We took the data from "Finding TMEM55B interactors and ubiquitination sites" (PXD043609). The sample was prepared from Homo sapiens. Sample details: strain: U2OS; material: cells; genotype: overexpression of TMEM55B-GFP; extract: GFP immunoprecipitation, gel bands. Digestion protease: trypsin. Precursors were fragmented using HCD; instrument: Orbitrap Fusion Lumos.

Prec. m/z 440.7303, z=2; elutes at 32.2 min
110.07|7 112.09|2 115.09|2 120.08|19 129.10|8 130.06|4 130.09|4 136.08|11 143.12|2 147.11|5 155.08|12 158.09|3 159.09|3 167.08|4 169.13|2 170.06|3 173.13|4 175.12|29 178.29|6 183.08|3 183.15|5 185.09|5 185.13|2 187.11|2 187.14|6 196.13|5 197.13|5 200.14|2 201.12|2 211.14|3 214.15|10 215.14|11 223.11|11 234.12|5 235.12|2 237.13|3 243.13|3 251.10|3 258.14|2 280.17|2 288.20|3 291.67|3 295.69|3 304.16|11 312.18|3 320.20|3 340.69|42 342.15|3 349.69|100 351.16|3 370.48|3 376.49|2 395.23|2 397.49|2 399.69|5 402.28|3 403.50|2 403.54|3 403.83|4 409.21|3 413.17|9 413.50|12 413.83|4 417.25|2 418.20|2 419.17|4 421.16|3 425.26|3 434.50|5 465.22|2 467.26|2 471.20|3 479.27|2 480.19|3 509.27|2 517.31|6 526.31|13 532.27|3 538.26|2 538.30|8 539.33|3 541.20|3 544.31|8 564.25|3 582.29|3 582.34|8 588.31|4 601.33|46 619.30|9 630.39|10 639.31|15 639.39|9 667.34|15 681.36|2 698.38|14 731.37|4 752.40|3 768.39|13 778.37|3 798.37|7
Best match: QLTEFSR, probable
Mods: none | Mass error: +1.2 ppm | Backbone bonds with an ion: 6 of 6 | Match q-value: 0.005 | Protein's organism: Homo sapiens | Precursor neutral mass: 879.446 Da | Peptide ends: one end was not made by the enzyme | Residues whose order the peaks leave open: none
Ion assignments: [(175.12, "y1+ +R"), (409.21, "y3+ +FS"), (538.26, "y4+ +E"), (639.31, "y5+ +T"), (752.40, "y6+ +L"), (619.30, "b5+"), (158.09, "y1-NH3+"), (214.15, "a2+"), (112.09, "imm. R-NH3"), (120.08, "imm. F")]